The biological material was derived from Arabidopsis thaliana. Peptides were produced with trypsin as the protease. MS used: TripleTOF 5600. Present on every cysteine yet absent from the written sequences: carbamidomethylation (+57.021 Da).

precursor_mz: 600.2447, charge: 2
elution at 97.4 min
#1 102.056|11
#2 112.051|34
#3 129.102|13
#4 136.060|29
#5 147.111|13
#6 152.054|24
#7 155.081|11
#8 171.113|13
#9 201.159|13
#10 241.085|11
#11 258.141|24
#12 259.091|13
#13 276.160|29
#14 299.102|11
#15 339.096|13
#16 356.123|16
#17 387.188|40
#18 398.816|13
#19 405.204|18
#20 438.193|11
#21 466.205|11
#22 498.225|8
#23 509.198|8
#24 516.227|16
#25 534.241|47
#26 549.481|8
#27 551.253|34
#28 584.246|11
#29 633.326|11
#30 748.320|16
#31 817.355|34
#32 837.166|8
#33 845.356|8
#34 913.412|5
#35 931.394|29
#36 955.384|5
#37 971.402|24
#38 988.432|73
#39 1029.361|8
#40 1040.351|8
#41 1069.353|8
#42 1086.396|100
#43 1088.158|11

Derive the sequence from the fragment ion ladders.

The precursor ion at m/z 600.2447 carries charge 2+, so its neutral mass is 1198.475 Da.

Series: y; read from: C-terminus; start: water plus a proton (19.018):
y1 147.111: +128.093 = K
y2 276.160: +129.049 = E
y3 405.204: +129.044 = E
y4 534.241: +129.037 = E
y ion 1029.361: +495.120 = residues not identified by this step
y ion 1086.396: +57.035 = G
The last y ion falls 113.09 short of MH+, which corresponds to L/I

So far the sequence reads LG[gap 495.120]EEEK, with masses in place of the unread parts. Read L as L or I.

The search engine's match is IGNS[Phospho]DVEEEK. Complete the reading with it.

NS[Phospho]DV accounts for the 495.120 gap (calc. 495.137).
Its calculated mass is 1198.475 Da, and the precursor gives 1198.475.

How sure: 99%
Assignments: y1 at 147.111 | y2 at 276.160 | y3 at 405.204 | y4 at 534.241 | y8 at 1029.361 | y9 at 1086.396 | b2 at 171.113 | y1-18 at 129.102 | y2-18 at 258.141 | y3-18 at 387.188 | y4-18 at 516.227 | y7-98 at 817.355 | y8-98 at 931.394 | y8-98^2 at 466.205 | y9-98 at 988.432 | y9-17 at 1069.353 | b9-98 at 955.384 | p-98^2 at 551.253 | int(EE) at 259.091 | Imm-E at 102.056